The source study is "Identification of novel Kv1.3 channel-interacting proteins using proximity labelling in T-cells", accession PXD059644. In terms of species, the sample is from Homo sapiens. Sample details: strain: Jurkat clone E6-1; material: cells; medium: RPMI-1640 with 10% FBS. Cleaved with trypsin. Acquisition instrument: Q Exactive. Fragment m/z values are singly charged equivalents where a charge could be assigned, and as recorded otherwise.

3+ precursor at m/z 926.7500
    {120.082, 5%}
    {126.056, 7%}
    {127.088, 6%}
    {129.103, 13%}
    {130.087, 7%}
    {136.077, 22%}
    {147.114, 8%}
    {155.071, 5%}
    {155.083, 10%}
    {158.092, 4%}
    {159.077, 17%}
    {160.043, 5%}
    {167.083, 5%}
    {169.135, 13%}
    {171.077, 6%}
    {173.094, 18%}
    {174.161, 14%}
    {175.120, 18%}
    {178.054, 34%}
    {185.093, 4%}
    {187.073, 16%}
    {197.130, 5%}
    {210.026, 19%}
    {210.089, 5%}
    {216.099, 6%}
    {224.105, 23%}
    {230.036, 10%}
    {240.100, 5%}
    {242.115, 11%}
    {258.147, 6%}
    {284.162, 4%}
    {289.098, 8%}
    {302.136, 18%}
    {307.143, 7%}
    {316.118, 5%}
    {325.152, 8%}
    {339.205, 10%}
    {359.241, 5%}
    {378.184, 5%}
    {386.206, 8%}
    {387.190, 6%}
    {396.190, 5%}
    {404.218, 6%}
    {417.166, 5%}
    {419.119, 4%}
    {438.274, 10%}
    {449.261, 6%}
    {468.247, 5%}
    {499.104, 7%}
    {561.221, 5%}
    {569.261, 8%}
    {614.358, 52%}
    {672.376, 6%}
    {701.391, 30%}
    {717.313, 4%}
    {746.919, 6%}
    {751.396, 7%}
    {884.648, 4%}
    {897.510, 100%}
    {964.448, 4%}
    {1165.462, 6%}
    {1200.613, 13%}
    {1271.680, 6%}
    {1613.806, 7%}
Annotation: 147.114 is y(1), 404.218 is y(3), 614.358 is y(5), 701.391 is y(6), 897.510 is y(8), 449.261 is y(8)++, 1200.613 is y(11), 1613.806 is y(16), 187.073 is b(2), 316.118 is b(3), 417.166 is b(4), 561.221 is b(6), 1165.462 is b(11), 129.103 is y(1)-H2O, 130.087 is y(1)-NH3, 258.147 is y(2)-H2O, 386.206 is y(3)-H2O, 387.190 is y(3)-NH3, 159.077 is a(2), 127.088 is internal PG-CO, 155.083 is internal PG, 167.083 is internal SP-H2O, 169.135 is internal PV-CO, 173.094 is internal TA, 185.093 is internal SP, 197.130 is internal PV, 216.099 is internal SQ, 224.105 is internal PGS-H2O, 242.115 is internal PGS, 284.162 is internal PVS, 289.098 is internal QC[+57.0215], 302.136 is internal AET, 339.205 is internal PLQ, 468.247 is internal PLQE
Best match: DAETGSSQC[+57.0215]QTPGSTASSEPVSPLQEK - strong
PTMs: carbamidomethylation on C9
Calculated mass: 2777.2298 Da
Mass error: -0.6 ppm
Explained intensity: 64%
Bonds covered: 11 of 26
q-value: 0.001
Observed mass: 2777.228 Da